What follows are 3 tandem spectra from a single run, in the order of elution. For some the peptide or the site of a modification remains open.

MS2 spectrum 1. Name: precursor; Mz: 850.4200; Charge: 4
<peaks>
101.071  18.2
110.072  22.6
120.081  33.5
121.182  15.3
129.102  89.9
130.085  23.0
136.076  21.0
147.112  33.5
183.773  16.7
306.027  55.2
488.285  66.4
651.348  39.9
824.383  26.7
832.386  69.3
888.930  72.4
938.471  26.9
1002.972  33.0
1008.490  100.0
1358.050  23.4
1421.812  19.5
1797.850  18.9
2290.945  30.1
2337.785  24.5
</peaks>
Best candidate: AMKLEQEFTEHFTAIVQGDTLEDIYNQVK via the M+1 peak 0.75; alternatively AMKLEQEFTEHFTAIVQ(+0.98)GDTLEDIYNQVK 0.10
Marked peaks for the leading candidate:
ion	m/z
immonium Q	101.071
immonium H	110.072
immonium F	120.081
y1-H2O	129.102
y1-NH3	130.085
immonium Y	136.076
y1	147.112
y4	488.285
y5	651.348
b14(2+)	832.386
b15(2+)	888.930
b16(2+)	938.471
y8	1008.490

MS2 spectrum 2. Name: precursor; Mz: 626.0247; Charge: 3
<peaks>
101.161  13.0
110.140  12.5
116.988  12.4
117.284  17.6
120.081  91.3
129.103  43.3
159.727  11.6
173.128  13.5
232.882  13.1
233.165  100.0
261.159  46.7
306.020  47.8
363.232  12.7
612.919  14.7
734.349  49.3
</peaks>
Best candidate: KKLLNQILSSSVESSNK via the M+1 peak 0.55
Marked peaks:
ion	m/z
b2(2+)	129.103
y2	261.159
b6(2+)	363.232

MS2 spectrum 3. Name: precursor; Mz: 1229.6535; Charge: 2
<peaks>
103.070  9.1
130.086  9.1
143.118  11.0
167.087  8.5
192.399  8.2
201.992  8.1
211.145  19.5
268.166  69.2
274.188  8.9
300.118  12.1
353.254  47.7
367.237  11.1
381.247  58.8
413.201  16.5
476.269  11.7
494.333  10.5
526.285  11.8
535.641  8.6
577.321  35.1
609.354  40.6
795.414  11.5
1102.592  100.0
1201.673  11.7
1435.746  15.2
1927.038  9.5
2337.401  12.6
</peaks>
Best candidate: PLGILDADLDSFVPSDLITTIDK 0.99
Marked peaks:
ion	m/z
y1-NH3	130.086
b2	211.145
b3	268.166
int(PSD)	300.118
a4	353.254
b4	381.247
int(PSDL)	413.201
y4	476.269
b5	494.333
int(PSDLI)	526.285
y5	577.321
b6	609.354
b8	795.414
y10	1102.592
y11	1201.673
y13	1435.746

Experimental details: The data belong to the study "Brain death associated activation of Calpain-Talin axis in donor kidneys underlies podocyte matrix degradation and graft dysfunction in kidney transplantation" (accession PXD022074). Species: Homo sapiens. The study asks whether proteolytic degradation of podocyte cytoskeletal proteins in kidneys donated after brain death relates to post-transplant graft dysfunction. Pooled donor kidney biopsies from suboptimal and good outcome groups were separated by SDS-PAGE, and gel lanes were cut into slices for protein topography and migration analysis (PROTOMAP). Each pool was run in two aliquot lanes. Sample details: run type: fraction series; material: kidney cortex biopsy, pooled; fraction: gel slice 07. The proteins underwent trypsin digestion. Recorded on Q Exactive HF.